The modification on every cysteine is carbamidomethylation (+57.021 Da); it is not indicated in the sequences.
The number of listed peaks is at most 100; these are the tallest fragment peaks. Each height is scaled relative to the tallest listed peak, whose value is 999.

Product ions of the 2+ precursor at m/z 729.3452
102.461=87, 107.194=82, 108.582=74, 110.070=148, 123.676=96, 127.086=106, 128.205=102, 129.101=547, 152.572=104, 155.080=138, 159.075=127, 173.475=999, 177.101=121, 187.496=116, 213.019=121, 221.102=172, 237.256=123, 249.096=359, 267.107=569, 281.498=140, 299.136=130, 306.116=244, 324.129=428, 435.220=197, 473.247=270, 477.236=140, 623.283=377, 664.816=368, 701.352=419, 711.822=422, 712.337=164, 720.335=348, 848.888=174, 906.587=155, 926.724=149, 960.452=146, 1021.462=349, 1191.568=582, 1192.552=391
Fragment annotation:
| m/z | ion |
|---|---|
| 435.220 | y4 |
| 623.283 | y6 |
| 1021.462 | y10 |
| 1191.568 | y12 |
| 664.816 | y13++ |
| 267.107 | b2 |
| 324.129 | b3 |
| 129.101 | y1-H2O |
| 249.096 | b2-H2O |
| 306.116 | b3-H2O |
| 720.335 | precursor-H2O++ |
| 110.070 | imm. H |
Ranked matches:
1. EHGLGNQVGMSSNK [0.90]
Calculated monoisotopic mass: 1456.6729 Da
Matched intensity: 46%
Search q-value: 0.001
Precursor neutral mass: 1456.676 Da

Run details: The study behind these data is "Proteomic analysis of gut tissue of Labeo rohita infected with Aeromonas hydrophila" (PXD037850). The origin of the sample is Labeo rohita. SDS lysis, FASP trypsin digestion, C18 tip cleanup; 1 ug peptides on Easy-nLC 1200 with Orbitrap Fusion, 120 min gradient, DDA, label-free quantification. Sample details: material: intestine tissue; treatment: vehicle (PBS injection); time: 48 hours post infection. Digested with trypsin. Fragmentation: HCD; instrument: Orbitrap Fusion.